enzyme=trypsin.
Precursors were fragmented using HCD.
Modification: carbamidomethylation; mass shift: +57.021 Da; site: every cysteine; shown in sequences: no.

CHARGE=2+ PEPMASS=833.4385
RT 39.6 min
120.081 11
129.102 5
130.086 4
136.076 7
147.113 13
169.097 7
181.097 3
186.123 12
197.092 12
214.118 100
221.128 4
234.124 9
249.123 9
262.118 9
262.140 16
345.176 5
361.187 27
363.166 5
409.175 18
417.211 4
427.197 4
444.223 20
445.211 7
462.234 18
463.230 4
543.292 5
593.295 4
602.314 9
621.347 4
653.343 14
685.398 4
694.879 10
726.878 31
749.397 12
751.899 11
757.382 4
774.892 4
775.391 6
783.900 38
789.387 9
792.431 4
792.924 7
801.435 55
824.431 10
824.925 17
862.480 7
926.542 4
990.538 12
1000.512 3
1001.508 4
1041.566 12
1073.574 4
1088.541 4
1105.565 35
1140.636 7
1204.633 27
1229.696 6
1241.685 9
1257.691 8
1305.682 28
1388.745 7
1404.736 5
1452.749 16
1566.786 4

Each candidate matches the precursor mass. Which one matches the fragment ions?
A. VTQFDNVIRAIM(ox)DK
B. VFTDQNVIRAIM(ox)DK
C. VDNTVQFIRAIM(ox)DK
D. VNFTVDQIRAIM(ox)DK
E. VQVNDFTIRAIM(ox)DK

Candidate D, VNFTVDQIRAIM(ox)DK. Count of matched b and y ions: 11 for A, 11 for B, 11 for C, 21 for D and 11 for E.

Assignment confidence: 0.99
Ion assignments:
Imm-F	120.081
y1-H2O	129.102
y1-NH3	130.086
y1	147.113
a2	186.123
b2-NH3	197.092
b2	214.118
internal-FT-CO	221.128
internal-NF-CO	234.124
internal-FT	249.123
internal-NF	262.118
y2	262.140
y3-CH4SO	345.176
b3	361.187
internal-NFT	363.166
y3	409.175
b4-H2O	444.223
b4-NH3	445.211
b4	462.234
b5-H2O	543.292
y5	593.295
y11-CH4SO++	621.347
y11++	653.343
y6-CH4SO	685.398
y12-CH4SO++	694.879
y12++	726.878
y6	749.397
y13-CH4SO++	751.899
y13-H2O++	774.892
y13-NH3++	775.391
y13++	783.900
p-CH4SO++	801.435
p-H2O++	824.431
p-NH3++	824.925
y7	862.480
y8-CH4SO	926.542
y8	990.538
y9-CH4SO	1041.566
b9	1073.574
y9-NH3	1088.541
y9	1105.565
y10-CH4SO	1140.636
y10	1204.633
a11	1229.696
y11-CH4SO	1241.685
b11	1257.691
y11	1305.682
y12-CH4SO	1388.745
b12	1404.736
y12	1452.749
y13	1566.786